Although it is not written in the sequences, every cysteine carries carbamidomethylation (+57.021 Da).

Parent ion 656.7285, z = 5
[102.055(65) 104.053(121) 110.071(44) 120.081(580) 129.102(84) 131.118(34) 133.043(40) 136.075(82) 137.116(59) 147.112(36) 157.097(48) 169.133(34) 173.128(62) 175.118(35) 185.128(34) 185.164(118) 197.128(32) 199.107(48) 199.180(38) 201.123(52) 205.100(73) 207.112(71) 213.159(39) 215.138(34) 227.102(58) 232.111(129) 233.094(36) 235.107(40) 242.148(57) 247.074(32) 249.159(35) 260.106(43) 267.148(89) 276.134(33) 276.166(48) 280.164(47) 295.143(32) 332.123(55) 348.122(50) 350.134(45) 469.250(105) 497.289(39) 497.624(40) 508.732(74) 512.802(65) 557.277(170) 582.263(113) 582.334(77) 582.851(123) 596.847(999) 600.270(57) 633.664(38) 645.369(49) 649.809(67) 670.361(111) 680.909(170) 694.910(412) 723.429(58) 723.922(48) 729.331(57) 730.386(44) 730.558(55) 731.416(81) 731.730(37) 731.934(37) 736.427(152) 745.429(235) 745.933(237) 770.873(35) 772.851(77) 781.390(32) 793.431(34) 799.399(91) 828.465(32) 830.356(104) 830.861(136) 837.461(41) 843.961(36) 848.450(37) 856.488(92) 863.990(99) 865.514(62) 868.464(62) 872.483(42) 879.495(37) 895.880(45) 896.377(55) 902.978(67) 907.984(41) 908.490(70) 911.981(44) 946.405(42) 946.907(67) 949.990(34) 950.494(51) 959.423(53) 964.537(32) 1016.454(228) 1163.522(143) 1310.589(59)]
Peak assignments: {"imm(E)": 102.055, "imm(M)": 104.053, "imm(H)": 110.071, "imm(F)": 120.081, "internal-GV-CO": 129.102, "imm(C(cam))": 133.043, "internal-GV": 157.097, "internal-VP-CO": 169.133, "internal-VT-CO": 173.128, "y1": 175.118, "internal-VP": 197.128, "internal-VT": 201.123, "internal-TM-CO": 205.100, "internal-SF-CO": 207.112, "internal-TM": 233.094, "internal-SF": 235.107, "internal-MD": 247.074, "internal-FF-CO": 267.148, "y2": 276.166, "internal-FF": 295.143, "internal-DSF-H2O": 332.123, "internal-TMD": 348.122, "internal-DSF": 350.134, "b16+++": 497.289, "b16+++ iso1": 497.624, "y9++": 508.732, "b11++": 512.802, "y5": 557.277, "y10++": 582.263, "b13++": 596.847, "b14++": 645.369, "y6": 670.361, "b15++": 694.910, "y12++": 729.331, "b16-H2O++": 736.427, "b16++": 745.429, "b16++ iso1": 745.933, "y13++": 772.851, "y7-H2O": 781.390, "y7": 799.399, "y14++": 830.356, "y14++ iso1": 830.861, "b18++": 868.464, "y15++": 895.880, "y15++ iso1": 896.377, "b19-H2O++": 902.978, "b19++": 911.981, "y16++": 946.405, "y16++ iso1": 946.907, "y9": 1016.454, "y10": 1163.522, "y11": 1310.589}
Best match: TRAGGVGGLRVPAPVTMDSFFFGCELSGHTR, 0.99
Formula: C143H223N43O42S2
Bond coverage: 16 of 30
From protein: Nucleoplasmin-3 (NPM3, O75607)
Residues: 18-48
Species: Homo sapiens
Measured neutral mass: 3278.606 Da
Order taken from the database: T1-V11, P12-A13, G23-C24, S27-H29

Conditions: Organism(s): Homo sapiens. Sample details: extract: whole proteome; method: triplex SILAC (light/medium/heavy), basic reversed-phase fractionation, Q Exactive; silac mix: light lenalidomide 1 uM, medium lenalidomide 10 uM, heavy DMSO; fraction: 06. Proteolysis: trypsin. Tandem mass spectra were obtained by HCD.